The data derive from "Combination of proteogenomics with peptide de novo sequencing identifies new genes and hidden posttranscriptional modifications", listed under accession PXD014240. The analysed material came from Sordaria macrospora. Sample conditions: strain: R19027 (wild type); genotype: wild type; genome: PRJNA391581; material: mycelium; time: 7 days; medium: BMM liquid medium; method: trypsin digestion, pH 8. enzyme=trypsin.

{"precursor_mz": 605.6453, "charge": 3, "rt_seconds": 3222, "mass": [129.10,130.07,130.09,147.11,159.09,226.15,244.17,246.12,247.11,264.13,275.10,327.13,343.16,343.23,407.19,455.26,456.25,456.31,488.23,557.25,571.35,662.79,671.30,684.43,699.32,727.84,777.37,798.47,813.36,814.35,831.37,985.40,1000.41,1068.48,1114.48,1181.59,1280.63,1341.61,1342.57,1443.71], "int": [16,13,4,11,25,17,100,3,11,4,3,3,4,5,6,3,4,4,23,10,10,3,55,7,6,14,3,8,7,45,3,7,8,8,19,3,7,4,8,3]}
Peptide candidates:
- QYGRPNDWNIDLVPK, probability 99%
Modifications: none
Precursor error: +1.6 ppm
Matched intensity: 87%
Bond coverage: 8 of 14
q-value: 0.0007
Source protein: Rab GDP dissociation inhibitor (SMACR_01701, A0A8S9A132)
Taxon: Sordaria macrospora
Precursor neutral mass: 1813.914 Da
Interpreted peaks: y1-H2O 129.10, y1-NH3 130.09, y1 147.11, imm(W) 159.09, y2-H2O 226.15, y2 244.17, a2 264.13, b2-NH3 275.10, int(PND) 327.13, int(NID) 343.16, y3 343.23, b7-H2O^2 407.19, int(NIDL) 456.25, y4 456.31, b4-NH3 488.23, b9-H2O^2 557.25, y5 571.35, b11-H2O^2 671.30, y6 684.43, b6-NH3 699.32, b12-H2O^2 727.84, b13-H2O^2 777.37, y7 798.47, b7-H2O 813.36, b7-NH3 814.35, b7 831.37, b8-NH3 1000.41, b9-NH3 1114.48, b11-H2O 1341.61, b11-NH3 1342.57